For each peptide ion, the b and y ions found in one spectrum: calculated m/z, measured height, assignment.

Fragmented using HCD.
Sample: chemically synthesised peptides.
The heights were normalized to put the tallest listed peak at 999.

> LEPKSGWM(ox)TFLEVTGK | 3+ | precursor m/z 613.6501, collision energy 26
1. mz=204.134 | height=10 | label=y2
2. mz=243.134 | height=250 | label=b2
3. mz=305.182 | height=20 | label=y3
4. mz=404.250 | height=20 | label=y4
5. mz=646.377 | height=70 | label=y6
6. mz=750.382 | height=20 | label=y13^2
7. mz=793.445 | height=30 | label=y7
8. mz=798.908 | height=999 | label=y14^2
9. mz=863.429 | height=20 | label=y15^2
10. mz=894.493 | height=50 | label=y8
11. mz=1371.661 | height=20 | label=y12

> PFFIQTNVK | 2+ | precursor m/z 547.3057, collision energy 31
1. mz=147.113 | height=100 | label=y1
2. mz=245.128 | height=609 | label=b2
3. mz=246.181 | height=40 | label=y2
4. mz=360.224 | height=90 | label=y3
5. mz=392.197 | height=260 | label=b3
6. mz=461.272 | height=210 | label=y4
7. mz=505.281 | height=40 | label=b4
8. mz=589.330 | height=250 | label=y5
9. mz=633.340 | height=30 | label=b5
10. mz=702.414 | height=420 | label=y6
11. mz=734.387 | height=10 | label=b6
12. mz=848.430 | height=20 | label=b7
13. mz=849.483 | height=999 | label=y7
14. mz=947.499 | height=20 | label=b8
15. mz=996.551 | height=599 | label=y8

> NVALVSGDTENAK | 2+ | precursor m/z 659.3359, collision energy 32
1. mz=147.113 | height=30 | label=y1
2. mz=214.119 | height=979 | label=b2
3. mz=218.150 | height=40 | label=y2
4. mz=285.156 | height=999 | label=b3
5. mz=332.193 | height=160 | label=y3
6. mz=398.240 | height=290 | label=b4
7. mz=461.235 | height=70 | label=y4
8. mz=497.308 | height=40 | label=b5
9. mz=562.283 | height=190 | label=y5
10. mz=584.340 | height=10 | label=b6
11. mz=677.310 | height=40 | label=y6
12. mz=734.332 | height=250 | label=y7
13. mz=821.364 | height=749 | label=y8
14. mz=920.432 | height=519 | label=y9
15. mz=1033.516 | height=260 | label=y10
16. mz=1104.553 | height=400 | label=y11

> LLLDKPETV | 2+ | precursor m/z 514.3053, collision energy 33
1. mz=118.086 | height=80 | label=y1
2. mz=219.134 | height=130 | label=y2
3. mz=227.175 | height=619 | label=b2
4. mz=340.259 | height=10 | label=b3
5. mz=348.177 | height=20 | label=y3
6. mz=401.221 | height=20 | label=y7^2
7. mz=445.229 | height=959 | label=y4
8. mz=455.286 | height=20 | label=b4
9. mz=573.324 | height=250 | label=y5
10. mz=688.351 | height=380 | label=y6
11. mz=801.435 | height=999 | label=y7
12. mz=809.477 | height=30 | label=b7
13. mz=910.524 | height=30 | label=b8
14. mz=914.519 | height=180 | label=y8

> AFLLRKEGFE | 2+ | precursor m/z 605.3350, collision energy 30
1. mz=148.060 | height=330 | label=y1
2. mz=219.113 | height=999 | label=b2
3. mz=295.129 | height=250 | label=y2
4. mz=332.197 | height=360 | label=b3
5. mz=352.150 | height=60 | label=y3
6. mz=429.763 | height=220 | label=b7^2
7. mz=439.740 | height=150 | label=y7^2
8. mz=445.281 | height=40 | label=b4
9. mz=458.274 | height=90 | label=b8^2
10. mz=481.193 | height=50 | label=y4
11. mz=496.282 | height=889 | label=y8^2
12. mz=531.808 | height=230 | label=b9^2
13. mz=569.816 | height=639 | label=y9^2
14. mz=601.382 | height=140 | label=b5
15. mz=609.288 | height=150 | label=y5
16. mz=729.477 | height=200 | label=b6
17. mz=765.389 | height=280 | label=y6
18. mz=858.520 | height=290 | label=b7
19. mz=878.473 | height=519 | label=y7
20. mz=915.541 | height=170 | label=b8
21. mz=991.557 | height=729 | label=y8
22. mz=1062.609 | height=90 | label=b9
23. mz=1138.625 | height=40 | label=y9

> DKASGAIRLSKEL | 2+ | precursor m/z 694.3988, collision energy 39
1. mz=132.102 | height=90 | label=y1
2. mz=244.129 | height=470 | label=b2
3. mz=261.145 | height=20 | label=y2
4. mz=315.166 | height=420 | label=b3
5. mz=389.239 | height=80 | label=y3
6. mz=400.225 | height=40 | label=b8^2
7. mz=402.198 | height=70 | label=b4
8. mz=459.220 | height=20 | label=b5
9. mz=476.271 | height=50 | label=y4
10. mz=500.283 | height=10 | label=b10^2
11. mz=530.257 | height=30 | label=b6
12. mz=537.319 | height=20 | label=y10^2
13. mz=564.330 | height=50 | label=b11^2
14. mz=572.838 | height=30 | label=y11^2
15. mz=589.356 | height=30 | label=y5
16. mz=628.852 | height=80 | label=b12^2
17. mz=636.885 | height=60 | label=y12^2
18. mz=643.341 | height=20 | label=b7
19. mz=745.457 | height=140 | label=y6
20. mz=799.442 | height=60 | label=b8
21. mz=858.541 | height=110 | label=y7
22. mz=912.526 | height=30 | label=b9
23. mz=929.578 | height=110 | label=y8
24. mz=986.599 | height=490 | label=y9
25. mz=999.558 | height=30 | label=b10
26. mz=1073.631 | height=959 | label=y10
27. mz=1127.653 | height=150 | label=b11
28. mz=1144.668 | height=999 | label=y11

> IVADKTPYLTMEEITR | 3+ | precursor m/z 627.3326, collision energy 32
1. mz=175.119 | height=180 | label=y1
2. mz=213.160 | height=699 | label=b2
3. mz=276.167 | height=160 | label=y2
4. mz=284.197 | height=50 | label=b3
5. mz=363.213 | height=30 | label=b7^2
6. mz=389.251 | height=270 | label=y3
7. mz=389.692 | height=60 | label=y6^2
8. mz=440.216 | height=30 | label=y7^2
9. mz=444.745 | height=20 | label=b8^2
10. mz=501.287 | height=20 | label=b9^2
11. mz=518.293 | height=450 | label=y4
12. mz=527.319 | height=50 | label=b5
13. mz=626.816 | height=80 | label=y10^2
14. mz=628.366 | height=400 | label=b6
15. mz=647.336 | height=989 | label=y5
16. mz=677.340 | height=90 | label=y11^2
17. mz=725.419 | height=40 | label=b7
18. mz=741.387 | height=60 | label=y12^2
19. mz=778.376 | height=669 | label=y6
20. mz=798.901 | height=20 | label=y13^2
21. mz=834.419 | height=170 | label=y14^2
22. mz=879.424 | height=949 | label=y7
23. mz=883.953 | height=50 | label=y15^2
24. mz=888.483 | height=220 | label=b8
25. mz=992.508 | height=250 | label=y8
26. mz=1001.567 | height=60 | label=b9
27. mz=1155.571 | height=100 | label=y9
28. mz=1252.624 | height=999 | label=y10
29. mz=1353.672 | height=120 | label=y11

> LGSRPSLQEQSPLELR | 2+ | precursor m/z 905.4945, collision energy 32
1. mz=175.119 | height=666 | label=y1
2. mz=288.203 | height=999 | label=y2
3. mz=414.246 | height=666 | label=b4
4. mz=1396.743 | height=999 | label=y12
5. mz=1522.786 | height=666 | label=b14